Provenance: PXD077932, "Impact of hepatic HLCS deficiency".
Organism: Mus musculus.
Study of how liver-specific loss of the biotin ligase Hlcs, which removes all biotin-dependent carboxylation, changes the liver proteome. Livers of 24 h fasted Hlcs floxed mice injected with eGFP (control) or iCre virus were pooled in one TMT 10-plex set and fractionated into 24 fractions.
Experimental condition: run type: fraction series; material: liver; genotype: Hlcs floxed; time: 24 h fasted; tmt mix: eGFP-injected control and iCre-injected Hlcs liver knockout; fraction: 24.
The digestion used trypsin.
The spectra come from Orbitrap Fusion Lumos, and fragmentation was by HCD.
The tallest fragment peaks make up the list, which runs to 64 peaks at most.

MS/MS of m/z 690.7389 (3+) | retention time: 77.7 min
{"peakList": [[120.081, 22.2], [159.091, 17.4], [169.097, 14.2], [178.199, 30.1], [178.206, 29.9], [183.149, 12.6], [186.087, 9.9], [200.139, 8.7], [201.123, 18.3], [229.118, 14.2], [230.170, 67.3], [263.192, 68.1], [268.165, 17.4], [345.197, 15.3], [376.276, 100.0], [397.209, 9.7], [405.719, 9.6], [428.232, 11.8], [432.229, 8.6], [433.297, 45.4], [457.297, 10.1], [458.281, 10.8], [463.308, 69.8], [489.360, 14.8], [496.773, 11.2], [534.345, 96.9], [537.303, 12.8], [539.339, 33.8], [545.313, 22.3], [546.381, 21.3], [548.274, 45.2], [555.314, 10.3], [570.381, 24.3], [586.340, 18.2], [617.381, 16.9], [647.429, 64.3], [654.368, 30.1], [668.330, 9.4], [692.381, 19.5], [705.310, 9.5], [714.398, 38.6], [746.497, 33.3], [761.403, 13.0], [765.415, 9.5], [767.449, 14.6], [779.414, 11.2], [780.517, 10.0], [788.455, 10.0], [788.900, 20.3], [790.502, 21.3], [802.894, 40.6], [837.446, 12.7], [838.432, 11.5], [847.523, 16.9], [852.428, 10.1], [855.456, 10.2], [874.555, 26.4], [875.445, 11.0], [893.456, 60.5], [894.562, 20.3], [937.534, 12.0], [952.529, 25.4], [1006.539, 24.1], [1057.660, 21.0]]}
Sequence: VEPAVSSIVNSIQVLASK(tmt)
Estimated confidence: 0.90
PTMs: a TMT 6/10/11-plex tag on K18; Molecular formula: C89[13C]4H161N22[15N]O29; Share of listed intensity explained: 34%; Bonds covered: 8 of 17; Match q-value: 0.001; Protein's organism: Mus musculus
Annotation: y1 = 376.276, y2 = 463.308, y3 = 534.345, y4 = 647.429, y5 = 746.497, y6 = 874.555, b2 = 229.118, b4 = 397.209, b8-H2O = 765.415, a2 = 201.123, PAV internal = 268.165, PAVSSI internal = 555.314, cleaved tag = 230.170